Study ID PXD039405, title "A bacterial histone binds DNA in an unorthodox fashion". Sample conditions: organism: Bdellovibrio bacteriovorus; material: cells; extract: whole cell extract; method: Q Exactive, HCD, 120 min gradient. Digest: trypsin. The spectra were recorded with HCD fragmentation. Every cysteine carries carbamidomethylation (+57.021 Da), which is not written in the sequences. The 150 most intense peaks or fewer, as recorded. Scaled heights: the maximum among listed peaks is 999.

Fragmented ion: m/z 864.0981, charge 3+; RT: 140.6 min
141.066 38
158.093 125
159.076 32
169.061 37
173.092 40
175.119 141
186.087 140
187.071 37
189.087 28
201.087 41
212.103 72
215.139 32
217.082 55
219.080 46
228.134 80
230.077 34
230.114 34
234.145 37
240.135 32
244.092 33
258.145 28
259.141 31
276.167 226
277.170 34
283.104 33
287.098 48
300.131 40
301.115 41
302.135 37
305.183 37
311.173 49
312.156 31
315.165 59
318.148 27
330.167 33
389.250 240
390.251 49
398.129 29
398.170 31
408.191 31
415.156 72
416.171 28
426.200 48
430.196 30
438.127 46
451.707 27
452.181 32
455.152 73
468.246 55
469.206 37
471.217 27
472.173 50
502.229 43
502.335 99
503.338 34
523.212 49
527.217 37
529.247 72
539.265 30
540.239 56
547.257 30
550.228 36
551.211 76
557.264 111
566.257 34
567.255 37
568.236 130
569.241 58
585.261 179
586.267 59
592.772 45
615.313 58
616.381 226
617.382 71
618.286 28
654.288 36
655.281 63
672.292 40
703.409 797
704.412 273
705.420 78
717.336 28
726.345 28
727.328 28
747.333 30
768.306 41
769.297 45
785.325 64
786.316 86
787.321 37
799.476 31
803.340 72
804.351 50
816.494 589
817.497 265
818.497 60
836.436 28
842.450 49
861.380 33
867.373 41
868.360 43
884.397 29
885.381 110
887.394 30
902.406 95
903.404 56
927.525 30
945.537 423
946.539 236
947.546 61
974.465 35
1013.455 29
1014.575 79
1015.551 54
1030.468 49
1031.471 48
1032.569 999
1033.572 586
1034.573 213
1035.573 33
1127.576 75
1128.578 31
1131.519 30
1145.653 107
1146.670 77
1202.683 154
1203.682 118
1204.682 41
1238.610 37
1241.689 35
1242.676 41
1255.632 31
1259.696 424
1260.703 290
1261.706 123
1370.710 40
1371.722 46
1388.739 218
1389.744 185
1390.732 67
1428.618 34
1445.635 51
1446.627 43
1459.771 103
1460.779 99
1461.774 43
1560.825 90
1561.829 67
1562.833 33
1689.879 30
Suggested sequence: NANDGISMVQTAEGGLSEISNILTR (99%)
Mods: none | Molecular formula: C106H180N32O41S | Precursor error: +0.8 ppm | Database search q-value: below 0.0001 | Observed mass: 2589.272 Da | Residues whose order the peaks leave open: none
Peak labels: 175.119 y1+, 276.167 y2+, 389.250 y3+, 502.335 y4+, 616.381 y5+, 703.409 y6+, 816.494 y7+, 945.537 y8+, 1032.569 y9+, 1145.653 y10+, 1202.683 y11+, 1259.696 y12+, 1388.739 y13+, 1459.771 y14+, 1560.825 y15+, 1238.610 y24++, 186.087 b2+, 300.131 b3+, 415.156 b4+, 472.173 b5+, 585.261 b6+, 672.292 b7+, 803.340 b8+, 902.406 b9+, 1030.468 b10+, 1131.519 b11+, 1445.635 b15+, 259.141 y2-NH3+, 799.476 y7-NH3+, 927.525 y8-H2O+, 1015.551 y9-NH3+, 1241.689 y12-H2O+, 1242.676 y12-NH3+, 1371.722 y13-NH3+, 836.436 y16-NH3++, 169.061 b2-NH3+, 283.104 b3-NH3+, 398.129 b4-NH3+, 455.152 b5-NH3+, 567.255 b6-H2O+, 568.236 b6-NH3+, 654.288 b7-H2O+, 785.325 b8-H2O+, 786.316 b8-NH3+, 884.397 b9-H2O+, 885.381 b9-NH3+, 1428.618 b15-NH3+, 158.093 a2+, 557.264 a6+, 159.076 int(EG-CO), 173.092 int(TA), 187.071 int(EG), 189.087 int(SE-CO), 201.087 int(AE), 212.103 int(QT-H2O), 215.139 int(LT), 217.082 int(SE), 219.080 int(SM), 228.134 int(VQ), 230.077 int(ND), 230.114 int(QT), 240.135 int(GIS-H2O), 244.092 int(EGG), 258.145 int(GIS), 287.098 int(NDG), 301.115 int(AND), 302.135 int(TAE), 312.156 int(LSE-H2O), 315.165 int(ISN), 318.148 int(SMV), 330.167 int(LSE), 430.196 int(QTAE), 277.170 y2+ iso1, 390.251 y3+ iso1, 503.338 y4+ iso1, 569.241 b6-NH3+ iso1, 586.267 b6+ iso1, 617.382 y5+ iso1, 704.412 y6+ iso1, 705.420 y6+ iso2, 787.321 b8-NH3+ iso1, 817.497 y7+ iso1, 818.497 y7+ iso2, 903.404 b9+ iso1, 946.539 y8+ iso1, 947.546 y8+ iso2, 1031.471 b10+ iso1, 1033.572 y9+ iso1, 1034.573 y9+ iso2, 1035.573 y9+ iso3, 1203.682 y11+ iso1, 1204.682 y11+ iso2, 1260.703 y12+ iso1, 1261.706 y12+ iso2, 1389.744 y13+ iso1, 1446.627 b15+ iso1, 1460.779 y14+ iso1, 1461.774 y14+ iso2, 1561.829 y15+ iso1, 1562.833 y15+ iso2